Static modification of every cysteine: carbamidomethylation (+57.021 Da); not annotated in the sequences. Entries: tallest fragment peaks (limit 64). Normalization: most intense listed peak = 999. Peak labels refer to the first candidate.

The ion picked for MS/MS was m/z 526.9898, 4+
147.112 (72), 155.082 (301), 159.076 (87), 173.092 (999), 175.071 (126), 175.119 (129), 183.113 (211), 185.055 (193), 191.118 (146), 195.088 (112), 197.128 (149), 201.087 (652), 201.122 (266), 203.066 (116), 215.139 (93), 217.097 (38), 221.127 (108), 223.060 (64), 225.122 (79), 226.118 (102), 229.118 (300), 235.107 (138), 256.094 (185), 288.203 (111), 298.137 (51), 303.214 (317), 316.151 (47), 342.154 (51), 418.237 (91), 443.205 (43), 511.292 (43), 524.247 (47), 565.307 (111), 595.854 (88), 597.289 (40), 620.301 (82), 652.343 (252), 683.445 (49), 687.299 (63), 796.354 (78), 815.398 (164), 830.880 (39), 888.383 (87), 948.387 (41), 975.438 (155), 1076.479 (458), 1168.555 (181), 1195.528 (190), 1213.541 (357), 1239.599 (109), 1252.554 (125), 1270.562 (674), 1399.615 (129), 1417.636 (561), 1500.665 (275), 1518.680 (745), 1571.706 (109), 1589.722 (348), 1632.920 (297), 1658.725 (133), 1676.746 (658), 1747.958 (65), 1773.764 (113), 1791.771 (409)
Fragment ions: 147.112: y1 +K, 303.214: y2 +R, 418.237: y3 +D, 565.307: y4 +F, 652.343: y5 +S, 815.398: y6 +Y, 975.438: y7 +C, 1076.479: y8 +T, 1213.541: y9 +H, 1270.562: y10 +G, 1417.636: y11 +F, 1518.680: y12 +T, 1589.722: y13 +A, 1676.746: y14 +S, 1791.771: y15 +D, 201.087: b2 +AE, 1195.528: y9-H2O, 1252.554: y10-H2O, 1399.615: y11-H2O, 1500.665: y12-H2O, 1571.706: y13-H2O, 1658.725: y14-H2O, 1773.764: y15-H2O, 173.092: a2, 159.076: int SA, 175.071: int DS-CO, 185.055: int DS-H2O, 195.088: int GH, 201.122: int LD-CO, 203.066: int DS, 217.097: int SF-H2O, 229.118: int LD, 235.107: int SF, 298.137: int LDS-H2O, 316.151: int LDS, 342.154: int FGH, 443.205: int TFGH
Candidates, best first:
1) AELDSATFGHTCYSFDRK	0.99
Mods: only the fixed ones; Molecular formula: C91H133N25O31S; Calculated monoisotopic mass: 2103.9320 Da; Precursor mass error: -0.9 ppm; Share of listed intensity explained: 76%; From protein: Orotate phosphoribosyltransferase (BJF96_g144, A0A2J8CHD8); Observed mass: 2103.930 Da; Peptide ends: one end was not made by the enzyme

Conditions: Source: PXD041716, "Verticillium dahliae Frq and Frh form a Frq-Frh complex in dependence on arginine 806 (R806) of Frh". The sample material stems from Verticillium dahliae JR2. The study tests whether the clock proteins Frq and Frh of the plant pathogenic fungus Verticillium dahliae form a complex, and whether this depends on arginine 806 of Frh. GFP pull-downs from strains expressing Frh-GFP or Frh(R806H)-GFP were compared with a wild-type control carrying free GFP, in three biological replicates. Experimental condition: strain: JR2; material: mycelium; medium: simulated xylem medium; time: 2 days; extract: GFP pull-down eluate. The protease here was trypsin. The peptides were measured on Q Exactive HF. Charge deconvolution was applied to those fragments whose charge was readable.